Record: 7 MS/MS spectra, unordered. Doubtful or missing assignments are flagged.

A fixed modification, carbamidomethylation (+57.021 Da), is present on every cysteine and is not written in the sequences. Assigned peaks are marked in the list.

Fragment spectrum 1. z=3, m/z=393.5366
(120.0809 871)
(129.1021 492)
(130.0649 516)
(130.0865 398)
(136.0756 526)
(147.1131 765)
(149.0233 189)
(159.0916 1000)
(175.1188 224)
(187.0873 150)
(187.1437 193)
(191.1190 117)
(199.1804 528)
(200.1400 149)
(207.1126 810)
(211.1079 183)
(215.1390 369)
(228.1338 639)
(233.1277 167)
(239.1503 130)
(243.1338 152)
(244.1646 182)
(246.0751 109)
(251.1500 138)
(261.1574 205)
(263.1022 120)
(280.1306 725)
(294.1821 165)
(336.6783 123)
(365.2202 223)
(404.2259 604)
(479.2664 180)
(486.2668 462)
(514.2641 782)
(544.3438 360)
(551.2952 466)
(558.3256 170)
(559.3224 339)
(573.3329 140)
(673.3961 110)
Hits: unidentified

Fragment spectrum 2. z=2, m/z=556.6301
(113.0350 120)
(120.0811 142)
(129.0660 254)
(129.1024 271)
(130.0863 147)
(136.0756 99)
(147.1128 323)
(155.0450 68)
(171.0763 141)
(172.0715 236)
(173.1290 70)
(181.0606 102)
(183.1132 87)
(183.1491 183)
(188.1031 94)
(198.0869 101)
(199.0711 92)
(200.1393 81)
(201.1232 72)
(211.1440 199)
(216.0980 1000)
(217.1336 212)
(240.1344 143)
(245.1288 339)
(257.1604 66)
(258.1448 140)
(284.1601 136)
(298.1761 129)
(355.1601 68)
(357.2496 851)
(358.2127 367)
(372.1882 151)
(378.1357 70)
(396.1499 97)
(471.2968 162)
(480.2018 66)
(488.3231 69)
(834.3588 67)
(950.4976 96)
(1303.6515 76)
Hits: no peptide assigned

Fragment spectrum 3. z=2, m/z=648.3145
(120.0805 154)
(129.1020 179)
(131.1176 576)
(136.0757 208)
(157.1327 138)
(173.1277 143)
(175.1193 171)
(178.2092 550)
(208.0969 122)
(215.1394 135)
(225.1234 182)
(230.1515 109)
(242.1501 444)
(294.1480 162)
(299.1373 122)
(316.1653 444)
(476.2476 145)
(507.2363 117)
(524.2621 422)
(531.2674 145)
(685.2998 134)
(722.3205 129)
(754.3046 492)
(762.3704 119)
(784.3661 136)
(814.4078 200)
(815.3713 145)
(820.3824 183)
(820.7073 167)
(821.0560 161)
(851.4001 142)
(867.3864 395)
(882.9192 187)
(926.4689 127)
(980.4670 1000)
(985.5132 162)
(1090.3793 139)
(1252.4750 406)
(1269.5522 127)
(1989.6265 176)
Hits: unknown

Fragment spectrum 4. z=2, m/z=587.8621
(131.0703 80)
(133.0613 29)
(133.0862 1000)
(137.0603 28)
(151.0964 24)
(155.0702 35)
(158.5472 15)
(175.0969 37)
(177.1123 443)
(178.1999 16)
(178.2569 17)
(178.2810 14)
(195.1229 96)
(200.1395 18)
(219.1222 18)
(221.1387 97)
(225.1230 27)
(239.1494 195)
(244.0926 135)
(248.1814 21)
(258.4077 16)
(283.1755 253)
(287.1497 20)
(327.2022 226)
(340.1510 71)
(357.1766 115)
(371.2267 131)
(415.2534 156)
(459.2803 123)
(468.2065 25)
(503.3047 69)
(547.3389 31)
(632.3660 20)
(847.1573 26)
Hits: none found

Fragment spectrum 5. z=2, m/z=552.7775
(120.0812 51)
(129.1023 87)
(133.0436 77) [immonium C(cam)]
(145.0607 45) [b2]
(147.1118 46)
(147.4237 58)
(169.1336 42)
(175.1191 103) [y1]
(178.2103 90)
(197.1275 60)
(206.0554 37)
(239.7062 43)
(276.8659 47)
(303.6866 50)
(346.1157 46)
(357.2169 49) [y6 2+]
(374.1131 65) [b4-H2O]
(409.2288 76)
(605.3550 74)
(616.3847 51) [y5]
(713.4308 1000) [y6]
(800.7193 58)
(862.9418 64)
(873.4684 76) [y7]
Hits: {"SGSCPSQLLR": "good"}
PTMs: only the fixed ones

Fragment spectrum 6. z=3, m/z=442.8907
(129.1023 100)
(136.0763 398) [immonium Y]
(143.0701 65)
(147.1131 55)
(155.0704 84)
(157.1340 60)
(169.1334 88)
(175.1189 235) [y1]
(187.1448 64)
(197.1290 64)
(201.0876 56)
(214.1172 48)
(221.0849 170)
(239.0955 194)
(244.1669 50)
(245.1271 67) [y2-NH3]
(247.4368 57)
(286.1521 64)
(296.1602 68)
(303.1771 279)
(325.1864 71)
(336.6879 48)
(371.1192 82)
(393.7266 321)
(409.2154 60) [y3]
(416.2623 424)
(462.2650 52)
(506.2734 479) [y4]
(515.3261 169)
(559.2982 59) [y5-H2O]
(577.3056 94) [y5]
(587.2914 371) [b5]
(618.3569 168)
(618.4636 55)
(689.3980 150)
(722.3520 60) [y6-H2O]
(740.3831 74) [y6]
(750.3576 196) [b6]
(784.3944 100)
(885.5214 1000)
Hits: {"RQSSQYAPFSR": "good"}
PTMs: none

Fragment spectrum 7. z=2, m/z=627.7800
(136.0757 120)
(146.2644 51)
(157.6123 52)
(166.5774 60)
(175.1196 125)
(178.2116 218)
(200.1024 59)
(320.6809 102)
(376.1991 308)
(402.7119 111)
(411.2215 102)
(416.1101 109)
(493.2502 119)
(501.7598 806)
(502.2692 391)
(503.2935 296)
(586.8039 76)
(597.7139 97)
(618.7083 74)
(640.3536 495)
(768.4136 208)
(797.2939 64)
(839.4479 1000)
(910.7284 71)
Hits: unknown

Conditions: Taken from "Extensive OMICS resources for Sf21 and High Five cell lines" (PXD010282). The study's record names Spodoptera frugiperda and Trichoplusia ni. Digest: trypsin. The peak lists were processed by MaxQuant, which moves fragments of known charge to their 1+ m/z.